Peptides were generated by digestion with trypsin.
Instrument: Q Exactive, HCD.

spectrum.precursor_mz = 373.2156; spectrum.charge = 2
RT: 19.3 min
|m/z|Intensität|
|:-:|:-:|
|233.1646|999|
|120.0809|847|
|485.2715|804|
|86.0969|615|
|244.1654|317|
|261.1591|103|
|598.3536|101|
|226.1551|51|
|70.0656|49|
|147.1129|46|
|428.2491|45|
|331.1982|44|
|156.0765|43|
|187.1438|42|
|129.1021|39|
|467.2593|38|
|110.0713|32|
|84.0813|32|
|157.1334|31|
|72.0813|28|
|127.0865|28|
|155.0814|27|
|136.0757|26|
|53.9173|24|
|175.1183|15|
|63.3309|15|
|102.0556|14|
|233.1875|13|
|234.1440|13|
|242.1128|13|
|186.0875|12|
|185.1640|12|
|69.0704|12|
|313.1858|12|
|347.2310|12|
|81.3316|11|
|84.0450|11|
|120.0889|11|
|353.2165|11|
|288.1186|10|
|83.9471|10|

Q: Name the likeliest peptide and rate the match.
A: FIGPSPK
How sure: firm
Other candidates: nothing close

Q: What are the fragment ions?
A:
immonium P: 70.0656
immonium K-NH3: 84.0813
immonium L/I: 86.0969
immonium F: 120.0809
internal-GP-CO: 127.0865
y_1-H2O: 129.1021
y_1: 147.1129
internal-GP: 155.0814
y_2-H2O: 226.1551
a_2: 233.1646
internal-GPS: 242.1128
y_2: 244.1654
b_2: 261.1591
y_3-H2O: 313.1858
y_3: 331.1982
y_4: 428.2491
y_5-H2O: 467.2593
y_5: 485.2715
y_6: 598.3536